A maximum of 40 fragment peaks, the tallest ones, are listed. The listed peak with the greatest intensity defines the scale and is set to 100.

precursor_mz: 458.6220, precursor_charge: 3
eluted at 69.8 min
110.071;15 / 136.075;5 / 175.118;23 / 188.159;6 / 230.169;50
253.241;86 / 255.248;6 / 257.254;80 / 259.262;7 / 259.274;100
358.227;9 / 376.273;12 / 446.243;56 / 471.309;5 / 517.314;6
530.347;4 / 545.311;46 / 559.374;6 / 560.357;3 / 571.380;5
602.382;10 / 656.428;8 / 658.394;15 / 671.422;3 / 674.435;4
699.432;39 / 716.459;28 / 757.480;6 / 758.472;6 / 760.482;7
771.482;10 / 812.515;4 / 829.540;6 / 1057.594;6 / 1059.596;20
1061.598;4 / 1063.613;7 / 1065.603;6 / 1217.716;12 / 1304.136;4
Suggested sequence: (tmt)-TDVIPSK(tmt)R, 95%
Chemical formula: C55[13C]8H110N14[15N]2O17
Share of listed intensity explained: 39%
Bond coverage: 4 of 7
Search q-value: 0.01
Measured neutral mass: 1372.844 Da
Matched peaks: {"b2": 446.243, "whole tag": 230.169, "b3": 545.311, "y4-NH3": 699.432, "y4": 716.459, "y1": 175.118, "b4": 658.394, "y3-NH3": 602.382, "y5": 829.540, "a3": 517.314, "y5-NH3": 812.515}

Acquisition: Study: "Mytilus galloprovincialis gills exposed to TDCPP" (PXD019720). Species of origin: Mytilus galloprovincialis. The sample: run type: fraction series; material: gills; mixed conditions: control, solvent control (acetone) and TDCPP 10 µg/L at 7 and 28 days; extract: high pH reversed-phase peptide fraction; fraction: fraction 6. Proteins were proteolysed with trypsin. The instrument in this experiment was LTQ Orbitrap Elite.